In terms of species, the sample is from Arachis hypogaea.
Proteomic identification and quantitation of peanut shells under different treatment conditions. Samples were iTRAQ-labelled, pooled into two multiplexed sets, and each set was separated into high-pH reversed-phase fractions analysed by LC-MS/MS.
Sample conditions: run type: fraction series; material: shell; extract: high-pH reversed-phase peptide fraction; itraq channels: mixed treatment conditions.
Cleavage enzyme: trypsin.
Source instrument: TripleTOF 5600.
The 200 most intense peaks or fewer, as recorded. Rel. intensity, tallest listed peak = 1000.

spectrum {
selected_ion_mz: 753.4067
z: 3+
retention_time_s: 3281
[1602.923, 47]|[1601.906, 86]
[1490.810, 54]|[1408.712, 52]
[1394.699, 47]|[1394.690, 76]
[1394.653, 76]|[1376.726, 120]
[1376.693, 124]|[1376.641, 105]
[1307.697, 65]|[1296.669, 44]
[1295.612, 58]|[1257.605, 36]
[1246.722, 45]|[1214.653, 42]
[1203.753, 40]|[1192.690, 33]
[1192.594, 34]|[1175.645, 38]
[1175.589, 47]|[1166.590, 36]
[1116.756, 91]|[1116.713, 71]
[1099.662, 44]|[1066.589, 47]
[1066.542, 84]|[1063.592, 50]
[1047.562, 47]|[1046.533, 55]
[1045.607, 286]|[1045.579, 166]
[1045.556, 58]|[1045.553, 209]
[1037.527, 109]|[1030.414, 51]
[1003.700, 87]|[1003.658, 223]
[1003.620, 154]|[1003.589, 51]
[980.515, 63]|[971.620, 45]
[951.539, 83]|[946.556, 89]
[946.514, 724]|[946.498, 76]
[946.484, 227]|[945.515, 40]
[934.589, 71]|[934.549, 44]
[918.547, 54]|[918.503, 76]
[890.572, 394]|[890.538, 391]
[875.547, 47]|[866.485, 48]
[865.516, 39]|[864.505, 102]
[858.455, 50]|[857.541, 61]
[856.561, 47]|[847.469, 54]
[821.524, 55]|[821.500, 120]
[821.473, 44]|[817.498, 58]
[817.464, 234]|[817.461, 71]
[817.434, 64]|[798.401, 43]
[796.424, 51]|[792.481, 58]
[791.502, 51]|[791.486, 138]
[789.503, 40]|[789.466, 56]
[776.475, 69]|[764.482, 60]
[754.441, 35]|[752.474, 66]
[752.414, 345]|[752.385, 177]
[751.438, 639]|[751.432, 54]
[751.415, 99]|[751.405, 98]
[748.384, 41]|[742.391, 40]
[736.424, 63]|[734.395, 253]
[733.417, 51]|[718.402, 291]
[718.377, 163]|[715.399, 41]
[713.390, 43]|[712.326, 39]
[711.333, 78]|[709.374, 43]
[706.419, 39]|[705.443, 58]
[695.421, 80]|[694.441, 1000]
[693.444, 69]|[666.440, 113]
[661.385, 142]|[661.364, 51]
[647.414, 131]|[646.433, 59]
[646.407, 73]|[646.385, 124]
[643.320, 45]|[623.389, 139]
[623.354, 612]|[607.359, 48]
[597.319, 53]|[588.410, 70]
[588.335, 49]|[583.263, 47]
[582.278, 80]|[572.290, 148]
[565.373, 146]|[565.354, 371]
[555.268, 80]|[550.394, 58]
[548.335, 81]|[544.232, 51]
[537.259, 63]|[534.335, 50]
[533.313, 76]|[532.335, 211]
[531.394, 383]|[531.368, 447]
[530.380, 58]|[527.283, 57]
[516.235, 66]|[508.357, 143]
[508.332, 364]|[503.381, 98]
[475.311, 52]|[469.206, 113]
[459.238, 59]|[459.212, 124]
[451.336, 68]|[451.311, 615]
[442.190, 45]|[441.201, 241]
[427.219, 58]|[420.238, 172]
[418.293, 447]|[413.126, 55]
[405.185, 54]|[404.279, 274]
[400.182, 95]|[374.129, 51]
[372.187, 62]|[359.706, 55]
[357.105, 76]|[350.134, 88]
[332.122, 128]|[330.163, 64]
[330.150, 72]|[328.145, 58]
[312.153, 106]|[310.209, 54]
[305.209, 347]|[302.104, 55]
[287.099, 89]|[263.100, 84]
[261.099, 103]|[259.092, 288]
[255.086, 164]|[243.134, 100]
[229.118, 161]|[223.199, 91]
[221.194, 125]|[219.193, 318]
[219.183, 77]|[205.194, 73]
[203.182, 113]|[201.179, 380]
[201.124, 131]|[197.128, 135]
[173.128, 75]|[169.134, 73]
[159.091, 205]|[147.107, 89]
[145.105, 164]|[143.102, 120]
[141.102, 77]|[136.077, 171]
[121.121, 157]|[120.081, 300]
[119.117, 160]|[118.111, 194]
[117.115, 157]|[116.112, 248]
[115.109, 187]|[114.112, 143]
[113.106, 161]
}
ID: (itraq8)-VQEGVEVFDSIWNK(itraq8) (prob. 99%)
PTMs: an iTRAQ 8-plex tag on the N-terminus and an iTRAQ 8-plex tag on K14
Formula: C89[13C]14H160N24[15N]2O30
Error: -9.8 ppm
Cleavages seen: 13 of 13
Neutral mass: 2257.198 Da
Stretches of unproven order: none
Marked peaks:
113.106  reporter ion
114.112  reporter ion
115.109  reporter ion
116.112  reporter ion
117.115  reporter ion
118.111  reporter ion
119.117  reporter ion
121.121  reporter ion
159.091  imm. W
305.209  cleaved tag
332.122  internal FDS-18
350.134  internal FDS
404.279  b1
451.311  y1
532.335  b2
548.335  y2-17
565.354  y2
661.385  b3
718.402  b4
734.395  y3-17
751.438  y3
789.466  a5
817.464  b5
864.505  y4
865.516  y4+i
946.514  b6
951.539  y5
1045.579  b7
1066.589  y6
1376.693  b10-18
1394.690  b10